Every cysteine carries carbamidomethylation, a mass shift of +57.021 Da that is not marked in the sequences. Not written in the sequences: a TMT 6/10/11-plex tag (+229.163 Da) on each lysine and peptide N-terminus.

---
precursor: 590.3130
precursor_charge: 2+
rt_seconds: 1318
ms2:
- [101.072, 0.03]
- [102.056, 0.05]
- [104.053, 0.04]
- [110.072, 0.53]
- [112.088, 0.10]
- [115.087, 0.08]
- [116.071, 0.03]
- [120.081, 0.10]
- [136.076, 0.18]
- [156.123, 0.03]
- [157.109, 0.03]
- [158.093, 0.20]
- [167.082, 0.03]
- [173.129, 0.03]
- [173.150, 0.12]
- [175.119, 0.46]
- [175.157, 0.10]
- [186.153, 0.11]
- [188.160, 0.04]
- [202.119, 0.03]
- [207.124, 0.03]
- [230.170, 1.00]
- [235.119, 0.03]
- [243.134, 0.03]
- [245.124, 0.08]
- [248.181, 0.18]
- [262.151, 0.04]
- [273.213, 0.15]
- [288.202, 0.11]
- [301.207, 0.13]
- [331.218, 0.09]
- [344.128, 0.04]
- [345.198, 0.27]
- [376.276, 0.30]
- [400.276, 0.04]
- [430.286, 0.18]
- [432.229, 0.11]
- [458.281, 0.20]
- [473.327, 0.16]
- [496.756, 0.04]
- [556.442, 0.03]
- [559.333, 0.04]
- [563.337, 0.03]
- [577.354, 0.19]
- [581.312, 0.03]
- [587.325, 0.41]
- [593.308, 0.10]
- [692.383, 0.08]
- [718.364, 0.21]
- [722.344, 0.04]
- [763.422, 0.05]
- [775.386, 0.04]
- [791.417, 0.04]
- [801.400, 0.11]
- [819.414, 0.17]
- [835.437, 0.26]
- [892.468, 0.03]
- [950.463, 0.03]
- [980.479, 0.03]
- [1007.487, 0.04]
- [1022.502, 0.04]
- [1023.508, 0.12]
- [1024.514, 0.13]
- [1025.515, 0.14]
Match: DLEMTVSR
Reliability: 0.99
Calculated monoisotopic mass: 1178.6168 Da | Cleavages seen: 7 of 7 | Observed mass: 1178.611 Da | Stretches of unproven order: none
Interpreted peaks: 230.17 whole tag, 175.12 y1, 587.33 b3, 345.20 b1, 835.44 y7, 718.36 b4, 158.09 y1-NH3, 458.28 b2, 430.29 a2, 819.41 b5, 801.40 b5-H2O, 593.31 y5, 112.09 R-NH3 immonium, 245.12 y2-NH3, 102.06 E immonium, 262.15 y2, 559.33 a3, 104.05 M immonium, 791.42 a5, 722.34 y6, 581.31 precursor-H2O^2, 157.11 y1-H2O
Further peaks fit a co-eluting peptide: AVYEAELR (2+), giving 288.20 y2, 400.28 b2, 563.34 b3, 692.38 b4, 763.42 b5, 892.47 b6

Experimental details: The sample derives from Danio rerio. Sample details: material: testis; time: 21 days exposure. The digest was prepared with trypsin. Source instrument: Q Exactive.